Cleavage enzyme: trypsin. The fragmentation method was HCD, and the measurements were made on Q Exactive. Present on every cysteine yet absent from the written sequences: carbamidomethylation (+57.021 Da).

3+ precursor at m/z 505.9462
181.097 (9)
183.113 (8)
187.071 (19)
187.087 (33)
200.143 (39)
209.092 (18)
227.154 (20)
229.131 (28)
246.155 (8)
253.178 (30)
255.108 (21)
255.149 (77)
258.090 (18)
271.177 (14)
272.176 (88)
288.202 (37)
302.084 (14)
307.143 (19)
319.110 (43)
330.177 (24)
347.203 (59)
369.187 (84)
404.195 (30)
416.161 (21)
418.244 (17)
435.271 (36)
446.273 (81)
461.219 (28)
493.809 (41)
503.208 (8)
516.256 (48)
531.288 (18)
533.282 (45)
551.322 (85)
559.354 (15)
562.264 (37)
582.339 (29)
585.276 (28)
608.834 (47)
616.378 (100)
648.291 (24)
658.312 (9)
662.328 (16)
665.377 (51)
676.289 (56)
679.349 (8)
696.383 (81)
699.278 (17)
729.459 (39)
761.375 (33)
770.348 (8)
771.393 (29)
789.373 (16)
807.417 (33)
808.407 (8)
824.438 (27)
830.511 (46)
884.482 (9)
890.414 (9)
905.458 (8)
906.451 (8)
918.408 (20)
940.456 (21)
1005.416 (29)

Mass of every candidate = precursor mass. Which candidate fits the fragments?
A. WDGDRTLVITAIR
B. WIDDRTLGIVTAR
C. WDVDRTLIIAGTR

B, peptide WIDDRTLGIVTAR.

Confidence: almost certain
Peak labels: y2-NH3 = 229.131 | y2 = 246.155 | y5-H2O^2+ = 271.177 | a2 = 272.176 | y3-NH3 = 330.177 | y3 = 347.203 | y4 = 446.273 | y9^2+ = 493.809 | y10^2+ = 551.322 | y5 = 559.354 | y11^2+ = 608.834 | y6 = 616.378 | y12^2+ = 665.377 | y7 = 729.459 | b6-NH3 = 770.348 | y8 = 830.511 | b8-NH3 = 940.456